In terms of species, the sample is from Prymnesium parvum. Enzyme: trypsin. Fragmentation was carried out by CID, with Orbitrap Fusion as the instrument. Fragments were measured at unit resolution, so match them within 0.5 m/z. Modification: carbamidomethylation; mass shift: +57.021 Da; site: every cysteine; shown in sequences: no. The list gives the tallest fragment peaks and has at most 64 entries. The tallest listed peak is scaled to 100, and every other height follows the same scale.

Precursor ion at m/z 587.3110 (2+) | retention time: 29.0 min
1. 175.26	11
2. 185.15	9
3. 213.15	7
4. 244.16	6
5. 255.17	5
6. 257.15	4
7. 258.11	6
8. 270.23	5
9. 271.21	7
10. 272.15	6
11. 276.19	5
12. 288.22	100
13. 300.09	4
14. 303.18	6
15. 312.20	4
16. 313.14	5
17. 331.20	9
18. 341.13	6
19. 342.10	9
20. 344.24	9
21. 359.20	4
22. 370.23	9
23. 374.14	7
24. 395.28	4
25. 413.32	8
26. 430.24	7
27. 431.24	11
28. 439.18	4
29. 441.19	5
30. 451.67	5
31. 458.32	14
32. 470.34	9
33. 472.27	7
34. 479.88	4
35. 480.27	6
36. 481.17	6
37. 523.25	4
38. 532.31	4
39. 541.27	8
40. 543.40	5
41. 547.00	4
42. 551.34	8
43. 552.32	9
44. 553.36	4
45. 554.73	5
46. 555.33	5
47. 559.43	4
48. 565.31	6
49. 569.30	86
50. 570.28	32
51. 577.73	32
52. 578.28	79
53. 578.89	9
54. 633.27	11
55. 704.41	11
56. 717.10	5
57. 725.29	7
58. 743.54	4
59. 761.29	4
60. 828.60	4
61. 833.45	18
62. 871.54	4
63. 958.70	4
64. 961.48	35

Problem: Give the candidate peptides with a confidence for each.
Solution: VIGAEATTGAGAR (confidence 99%)

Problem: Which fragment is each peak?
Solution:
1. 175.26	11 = y1
2. 185.15	9 = a2
3. 213.15	7 = b2
4. 244.16	6 = ?
5. 255.17	5 = ?
6. 257.15	4 = ?
7. 258.11	6 = ?
8. 270.23	5 = b3
9. 271.21	7 = ?
10. 272.15	6 = ?
11. 276.19	5 = ?
12. 288.22	100 = ?
13. 300.09	4 = ?
14. 303.18	6 = y3
15. 312.20	4 = ?
16. 313.14	5 = ?
17. 331.20	9 = ?
18. 341.13	6 = ?
19. 342.10	9 = ?
20. 344.24	9 = ?
21. 359.20	4 = ?
22. 370.23	9 = ?
23. 374.14	7 = y4
24. 395.28	4 = ?
25. 413.32	8 = y5-H2O
26. 430.24	7 = ?
27. 431.24	11 = y5
28. 439.18	4 = ?
29. 441.19	5 = ?
30. 451.67	5 = ?
31. 458.32	14 = ?
32. 470.34	9 = b5
33. 472.27	7 = ?
34. 479.88	4 = ?
35. 480.27	6 = ?
36. 481.17	6 = ?
37. 523.25	4 = b6-H2O
38. 532.31	4 = y6
39. 541.27	8 = b6
40. 543.40	5 = ?
41. 547.00	4 = ?
42. 551.34	8 = ?
43. 552.32	9 = ?
44. 553.36	4 = ?
45. 554.73	5 = ?
46. 555.33	5 = ?
47. 559.43	4 = ?
48. 565.31	6 = ?
49. 569.30	86 = ?
50. 570.28	32 = ?
51. 577.73	32 = ?
52. 578.28	79 = precursor-H2O^2
53. 578.89	9 = ?
54. 633.27	11 = y7
55. 704.41	11 = y8
56. 717.10	5 = ?
57. 725.29	7 = ?
58. 743.54	4 = b8
59. 761.29	4 = ?
60. 828.60	4 = ?
61. 833.45	18 = y9
62. 871.54	4 = b10
63. 958.70	4 = ?
64. 961.48	35 = y11